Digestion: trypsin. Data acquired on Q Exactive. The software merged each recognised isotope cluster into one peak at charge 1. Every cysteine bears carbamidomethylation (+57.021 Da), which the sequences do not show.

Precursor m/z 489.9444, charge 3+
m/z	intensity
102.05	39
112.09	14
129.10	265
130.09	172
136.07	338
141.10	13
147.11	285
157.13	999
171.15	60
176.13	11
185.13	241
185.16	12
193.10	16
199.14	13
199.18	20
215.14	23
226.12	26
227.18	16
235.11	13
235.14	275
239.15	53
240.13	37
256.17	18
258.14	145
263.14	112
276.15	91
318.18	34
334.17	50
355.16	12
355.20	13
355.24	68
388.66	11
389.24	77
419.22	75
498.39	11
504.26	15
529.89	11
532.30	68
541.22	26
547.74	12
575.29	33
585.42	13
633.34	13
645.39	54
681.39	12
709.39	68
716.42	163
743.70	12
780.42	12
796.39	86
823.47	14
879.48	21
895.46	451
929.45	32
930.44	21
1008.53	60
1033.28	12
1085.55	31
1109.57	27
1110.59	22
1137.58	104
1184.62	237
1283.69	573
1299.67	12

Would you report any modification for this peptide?
No reportable modification.

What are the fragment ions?
immonium E at 102.05, immonium R-NH3 at 112.09, y1-H2O at 129.10, y1-NH3 at 130.09, y1 at 147.11, a2 at 157.13, VV-CO internal at 171.15, b2 at 185.13, VV internal at 199.14, PAG internal at 226.12, VR internal at 256.17, y2-H2O at 258.14, y2 at 276.15, PAGE internal at 355.16, y3 at 389.24, y4 at 504.26, PAGEAD internal at 541.22, y5 at 575.29, y12-H2O++ at 633.34, y9 at 929.45, y10 at 1085.55, y11 at 1184.62, y12 at 1283.69

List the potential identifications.
AIVVRPAGEADLEK (almost certain)

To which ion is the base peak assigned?
The m/z 157.13 peak is a2, meaning the first 2 residues (AI), charge 1+, minus CO.

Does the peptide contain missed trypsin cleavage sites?
No missed cleavages.